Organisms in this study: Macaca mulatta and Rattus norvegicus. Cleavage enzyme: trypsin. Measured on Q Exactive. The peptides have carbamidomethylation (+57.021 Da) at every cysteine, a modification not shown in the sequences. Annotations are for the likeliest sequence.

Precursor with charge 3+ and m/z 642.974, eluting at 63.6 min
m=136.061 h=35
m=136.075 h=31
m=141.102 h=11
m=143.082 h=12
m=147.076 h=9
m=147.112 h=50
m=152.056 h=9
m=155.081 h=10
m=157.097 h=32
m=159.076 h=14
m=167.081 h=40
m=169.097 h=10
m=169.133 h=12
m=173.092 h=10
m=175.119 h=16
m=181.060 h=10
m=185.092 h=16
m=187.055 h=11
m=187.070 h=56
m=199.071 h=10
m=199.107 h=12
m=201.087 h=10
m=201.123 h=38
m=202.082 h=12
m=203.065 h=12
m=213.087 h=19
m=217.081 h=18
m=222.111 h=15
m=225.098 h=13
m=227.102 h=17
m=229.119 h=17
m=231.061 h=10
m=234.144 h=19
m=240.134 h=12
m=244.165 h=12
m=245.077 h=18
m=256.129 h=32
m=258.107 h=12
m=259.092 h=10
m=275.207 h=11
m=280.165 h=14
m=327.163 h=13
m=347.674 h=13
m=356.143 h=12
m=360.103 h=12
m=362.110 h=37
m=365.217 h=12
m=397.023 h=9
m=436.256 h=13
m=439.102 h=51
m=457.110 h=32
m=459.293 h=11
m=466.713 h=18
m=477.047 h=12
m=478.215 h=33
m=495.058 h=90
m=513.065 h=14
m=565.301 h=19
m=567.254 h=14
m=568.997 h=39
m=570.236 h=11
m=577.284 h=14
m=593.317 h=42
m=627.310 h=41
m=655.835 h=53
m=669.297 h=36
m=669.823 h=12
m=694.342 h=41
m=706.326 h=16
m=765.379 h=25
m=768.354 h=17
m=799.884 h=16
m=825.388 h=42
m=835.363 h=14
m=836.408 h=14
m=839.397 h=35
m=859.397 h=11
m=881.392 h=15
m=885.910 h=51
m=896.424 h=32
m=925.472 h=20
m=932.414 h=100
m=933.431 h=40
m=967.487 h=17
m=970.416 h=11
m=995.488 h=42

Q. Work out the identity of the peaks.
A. y1+ at 147.112; y2+ at 234.144; y4+ at 478.215; y5+ at 577.284; y6+ at 706.326; y7+ at 835.363; y8+ at 932.414; y8++ at 466.713; y15++ at 799.884; y17++ at 885.910; b2+ at 157.097; b9+ at 825.388; b11+ at 995.488; y3-H2O++ at 173.092; a11+ at 967.487; internal PEE at 356.143; internal PEEVD at 570.236

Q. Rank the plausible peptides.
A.
1) GVGN[+0.9840]GRAPDVAPEEVDESK [0.95]